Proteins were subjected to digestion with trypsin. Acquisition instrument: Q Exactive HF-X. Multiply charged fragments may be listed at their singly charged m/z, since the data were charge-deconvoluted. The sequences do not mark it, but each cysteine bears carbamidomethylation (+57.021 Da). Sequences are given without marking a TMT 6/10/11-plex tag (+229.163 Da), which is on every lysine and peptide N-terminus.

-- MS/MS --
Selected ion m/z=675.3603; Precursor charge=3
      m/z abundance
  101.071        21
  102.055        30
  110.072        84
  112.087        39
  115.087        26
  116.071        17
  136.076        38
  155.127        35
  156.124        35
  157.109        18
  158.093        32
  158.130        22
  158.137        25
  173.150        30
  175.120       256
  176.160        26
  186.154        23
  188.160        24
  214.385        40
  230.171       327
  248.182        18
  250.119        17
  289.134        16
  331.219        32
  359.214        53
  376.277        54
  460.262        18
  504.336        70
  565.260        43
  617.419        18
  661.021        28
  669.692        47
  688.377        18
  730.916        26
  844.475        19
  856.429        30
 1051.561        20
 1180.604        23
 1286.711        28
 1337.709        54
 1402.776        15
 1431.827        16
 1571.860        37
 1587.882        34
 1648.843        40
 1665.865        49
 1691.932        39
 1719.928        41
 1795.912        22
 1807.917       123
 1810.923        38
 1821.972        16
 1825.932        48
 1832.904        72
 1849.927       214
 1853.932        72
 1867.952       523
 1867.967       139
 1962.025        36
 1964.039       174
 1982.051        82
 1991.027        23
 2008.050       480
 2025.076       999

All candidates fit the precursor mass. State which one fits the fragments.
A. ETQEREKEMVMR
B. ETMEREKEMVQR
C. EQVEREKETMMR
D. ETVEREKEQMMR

D.

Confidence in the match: 99%
Assigned peaks:
imm(Q) 101.07
imm(E) 102.06
imm(R-NH3) 112.09
y1-H2O 157.11
y1-NH3 158.09
y1 175.12
tag ion 230.17
y2-NH3 289.13
a1 331.22
b1 359.21
b2 460.26
y4 565.26
prec-NH3+++ 669.69
b4 688.38
b5 844.48
y6 1051.56
y7 1180.60
b9 1587.88
y11-NH3 1648.84
y11 1665.87